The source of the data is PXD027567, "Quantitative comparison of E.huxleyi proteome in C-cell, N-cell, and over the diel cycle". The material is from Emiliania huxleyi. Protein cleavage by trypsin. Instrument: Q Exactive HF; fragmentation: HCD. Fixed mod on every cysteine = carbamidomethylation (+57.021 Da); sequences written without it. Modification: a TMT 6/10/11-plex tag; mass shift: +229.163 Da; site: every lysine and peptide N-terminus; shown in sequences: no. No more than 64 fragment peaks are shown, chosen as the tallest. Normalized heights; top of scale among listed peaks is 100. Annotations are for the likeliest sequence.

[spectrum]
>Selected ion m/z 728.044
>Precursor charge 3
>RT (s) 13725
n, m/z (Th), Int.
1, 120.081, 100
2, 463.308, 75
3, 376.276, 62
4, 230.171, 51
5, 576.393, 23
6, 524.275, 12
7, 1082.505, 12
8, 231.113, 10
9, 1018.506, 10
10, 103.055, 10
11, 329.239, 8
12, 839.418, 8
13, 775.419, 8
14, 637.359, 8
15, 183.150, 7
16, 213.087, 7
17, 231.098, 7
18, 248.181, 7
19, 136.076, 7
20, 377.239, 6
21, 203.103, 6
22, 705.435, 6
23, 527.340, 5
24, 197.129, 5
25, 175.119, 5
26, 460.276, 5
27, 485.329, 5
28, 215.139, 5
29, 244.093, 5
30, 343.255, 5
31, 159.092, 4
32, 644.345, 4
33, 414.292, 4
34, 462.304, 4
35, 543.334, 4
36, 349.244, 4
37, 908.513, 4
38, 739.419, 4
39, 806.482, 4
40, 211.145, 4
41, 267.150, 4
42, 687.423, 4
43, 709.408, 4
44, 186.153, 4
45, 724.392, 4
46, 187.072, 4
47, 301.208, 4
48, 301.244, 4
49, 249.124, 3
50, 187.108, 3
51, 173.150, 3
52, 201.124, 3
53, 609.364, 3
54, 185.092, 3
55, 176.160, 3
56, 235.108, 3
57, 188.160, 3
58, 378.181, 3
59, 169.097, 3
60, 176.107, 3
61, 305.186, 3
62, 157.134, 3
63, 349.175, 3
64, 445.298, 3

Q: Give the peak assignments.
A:
y1: 376.28
y2: 463.31
y3: 576.39
y4: 705.44
y5: 806.48
b1: 377.24
b2: 524.28
b3: 637.36
b4: 724.39
b5: 839.42
b8: 1082.51
y2-H2O: 445.30
y4-H2O: 687.42
b2-CH4SO: 460.28
b5-CH4SO: 775.42
b8-CH4SO: 1018.51
a1: 349.24
a3: 609.36
int DA: 187.07
int IS: 201.12
int TE-CO: 203.10
int TE-H2O: 213.09
int TE: 231.10
int FT-H2O: 231.11
int DAG: 244.09
int FT: 249.12
imm. F: 120.08
cleaved tag: 230.17

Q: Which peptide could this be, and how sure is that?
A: FM(+15.99)ISDAGDFFTELSK
Confidence: 99%

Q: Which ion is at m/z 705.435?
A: The peak at m/z 705.435 is y4: the last 4 residues (ELSK), charge 1+.

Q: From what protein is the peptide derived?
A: Uncharacterized protein (EHUX00137_LOCUS46314, A0A7S3TZW7), residues 106 to 120 (shared; other genes: 1).